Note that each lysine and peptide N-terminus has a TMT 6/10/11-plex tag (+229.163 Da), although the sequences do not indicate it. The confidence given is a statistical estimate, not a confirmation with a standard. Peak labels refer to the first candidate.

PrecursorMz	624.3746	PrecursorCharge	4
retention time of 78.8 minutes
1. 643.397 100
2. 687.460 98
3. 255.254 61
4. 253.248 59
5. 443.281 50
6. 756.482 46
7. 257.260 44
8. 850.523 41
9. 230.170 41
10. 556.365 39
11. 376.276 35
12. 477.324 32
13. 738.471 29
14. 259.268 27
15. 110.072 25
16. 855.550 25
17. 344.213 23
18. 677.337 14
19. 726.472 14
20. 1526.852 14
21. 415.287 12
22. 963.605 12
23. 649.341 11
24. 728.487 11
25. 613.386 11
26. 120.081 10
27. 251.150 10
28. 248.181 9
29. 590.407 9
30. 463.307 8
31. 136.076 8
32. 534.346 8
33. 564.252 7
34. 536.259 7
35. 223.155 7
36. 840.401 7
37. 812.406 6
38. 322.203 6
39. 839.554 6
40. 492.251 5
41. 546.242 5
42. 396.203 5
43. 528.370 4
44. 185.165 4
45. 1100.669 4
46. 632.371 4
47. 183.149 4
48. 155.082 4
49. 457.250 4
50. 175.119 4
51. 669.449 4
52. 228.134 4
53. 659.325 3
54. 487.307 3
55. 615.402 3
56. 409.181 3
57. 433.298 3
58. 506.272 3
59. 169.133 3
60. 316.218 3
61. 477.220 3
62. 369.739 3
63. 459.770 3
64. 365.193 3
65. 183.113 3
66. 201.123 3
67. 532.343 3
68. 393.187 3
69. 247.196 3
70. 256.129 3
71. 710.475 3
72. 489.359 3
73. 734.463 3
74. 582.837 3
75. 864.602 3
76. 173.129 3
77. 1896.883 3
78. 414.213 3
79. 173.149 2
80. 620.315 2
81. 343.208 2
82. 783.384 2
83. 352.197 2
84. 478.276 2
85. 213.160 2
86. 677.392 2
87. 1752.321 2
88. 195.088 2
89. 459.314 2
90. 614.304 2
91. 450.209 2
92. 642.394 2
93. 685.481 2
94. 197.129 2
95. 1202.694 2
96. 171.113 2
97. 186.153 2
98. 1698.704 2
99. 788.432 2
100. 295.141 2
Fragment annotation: 643.397 b_4 | 687.460 y_4 | 443.281 b_2 | 756.482 b_5 | 850.523 y_5 | 230.170 cleaved tag | 556.365 b_3 | 376.276 y_1 | 477.324 y_2 | 738.471 b_5-H2O | 110.072 H immonium | 855.550 b_6 | 344.213 b_1 | 1526.852 y_13 | 415.287 a_2 | 963.605 y_6 | 728.487 a_5 | 251.150 internal-HL | 590.407 y_3 | 136.076 Y immonium | 223.155 internal-HL-CO | 528.370 a_3 | 185.165 internal-VI-CO | 1100.669 y_7 | 155.082 internal-GP | 669.449 y_4-H2O | 228.134 internal-LGG | 615.402 a_4 | 506.272 internal-PGTHL | 316.218 a_1 | 183.113 internal-IS-H2O | 201.123 internal-IS | 393.187 internal-PGTH | 256.129 internal-PGT | 173.129 internal-IS-CO | 414.213 internal-HLY | 352.197 internal-THL | 213.160 internal-VI | 459.314 y_2-H2O | 171.113 internal-LG
Peptide: NVISIVLGGGPGTHLYPLTK, probability 99%
Molecular formula: C110[13C]8H194N26[15N]2O30
Calculated monoisotopic mass: 2493.4725 Da
Error: -1.3 ppm
Explained intensity: 62%
Bond coverage: 14 of 19
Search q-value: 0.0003
Order taken from the database: G8-T13

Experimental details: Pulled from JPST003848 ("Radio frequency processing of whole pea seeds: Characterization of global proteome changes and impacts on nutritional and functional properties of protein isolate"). Organism: Lathyrus oleraceus subsp. oleraceus. The sample: material: seed protein isolate. The peptides result from digestion with trypsin. The mass spectrometer was Q Exactive.